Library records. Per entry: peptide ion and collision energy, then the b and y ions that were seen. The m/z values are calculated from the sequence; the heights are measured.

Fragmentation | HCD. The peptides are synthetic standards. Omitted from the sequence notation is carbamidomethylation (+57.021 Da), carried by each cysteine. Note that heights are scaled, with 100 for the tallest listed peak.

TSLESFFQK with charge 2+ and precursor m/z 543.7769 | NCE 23
147.11	12 y1
189.09	59 b2
275.17	6 y2
302.17	9 b3
422.24	10 y3
431.21	14 b4
449.74	40 y7++
493.25	8 y8++
518.25	3 b5
569.31	13 y4
656.34	65 y5
665.31	2 b6
785.38	87 y6
812.38	2 b7
898.47	100 y7
940.44	3 b8
985.50	19 y8

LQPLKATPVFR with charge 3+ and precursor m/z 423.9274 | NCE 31
175.12	21 y1
242.15	49 b2
259.66	16 y4++
322.19	11 y2
409.75	54 y7++
421.26	10 y3
466.29	16 y8++
514.82	80 y9++
518.31	67 y4
619.36	45 y5
690.39	100 y6
818.49	76 y7
931.57	18 y8

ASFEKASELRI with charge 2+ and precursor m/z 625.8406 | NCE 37
159.08	10 b2
288.20	15 y2
306.14	4 b3
401.29	30 y3
408.75	12 y7++
435.19	5 b4
473.27	3 y8++
530.33	7 y4
546.81	7 y9++
560.29	6 b10++
563.28	3 b5
590.32	8 y10++
617.36	43 y5
634.32	5 b6
688.40	100 y6
816.49	61 y7
945.54	38 y8
1092.60	11 y9
1179.64	3 y10